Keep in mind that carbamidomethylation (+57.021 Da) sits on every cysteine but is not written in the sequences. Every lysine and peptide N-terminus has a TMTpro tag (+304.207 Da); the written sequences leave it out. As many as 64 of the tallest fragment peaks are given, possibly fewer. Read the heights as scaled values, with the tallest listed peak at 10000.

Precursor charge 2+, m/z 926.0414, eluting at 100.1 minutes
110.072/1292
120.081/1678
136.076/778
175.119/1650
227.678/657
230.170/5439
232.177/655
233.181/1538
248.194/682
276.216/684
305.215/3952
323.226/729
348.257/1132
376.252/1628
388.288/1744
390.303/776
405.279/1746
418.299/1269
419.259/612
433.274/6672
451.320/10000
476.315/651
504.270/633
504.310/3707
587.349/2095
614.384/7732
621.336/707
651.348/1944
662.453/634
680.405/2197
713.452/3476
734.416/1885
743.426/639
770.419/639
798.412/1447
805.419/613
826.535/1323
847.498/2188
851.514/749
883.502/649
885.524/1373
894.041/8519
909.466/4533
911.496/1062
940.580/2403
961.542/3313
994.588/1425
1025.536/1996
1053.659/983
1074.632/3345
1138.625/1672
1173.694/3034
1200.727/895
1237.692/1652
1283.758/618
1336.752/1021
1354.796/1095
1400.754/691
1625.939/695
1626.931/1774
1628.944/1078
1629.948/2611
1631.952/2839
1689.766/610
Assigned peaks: 451.320 is y1 | 614.384 is y2 | 713.452 is y3 | 826.535 is y4 | 940.580 is y5 | 1053.659 is y6 | 1200.727 is y7 | 433.274 is b1 | 504.310 is b2 | 651.348 is b3 | 798.412 is b4 | 911.496 is b5 | 1025.536 is b6 | 1138.625 is b7 | 1237.692 is b8 | 1400.754 is b9 | 1354.796 is y9-CH4SO | 587.349 is b3-CH4SO | 734.416 is b4-CH4SO | 847.498 is b5-CH4SO | 961.542 is b6-CH4SO | 1074.632 is b7-CH4SO | 1173.694 is b8-CH4SO | 1336.752 is b9-CH4SO | 405.279 is a1 | 476.315 is a2 | 770.419 is a4 | 883.502 is a5 | 894.041 is parent-CH4SO 2+ | 120.081 is imm. F | 136.076 is imm. Y | 305.215 is cleaved tag
What it could be:
  QAM(ox)FLNLVYK: confident
Chemical formula: C74[13C]14H141N15[15N]4O21S
Calculated mass: 1850.0621 Da
Precursor error: +3.3 ppm
Intensity explained: 66%
Bond coverage: 9 of 9
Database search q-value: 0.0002
Protein match: CCAAT/enhancer-binding protein zeta (CEBPZ, Q03701)
Location: 563-572
Neutral mass: 1850.068 Da

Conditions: The sample: organism: Homo sapiens; influenza A virus; strain: A549; material: cells; fraction: F14. Protease for the digest: trypsin. Spectra were acquired by HCD fragmentation.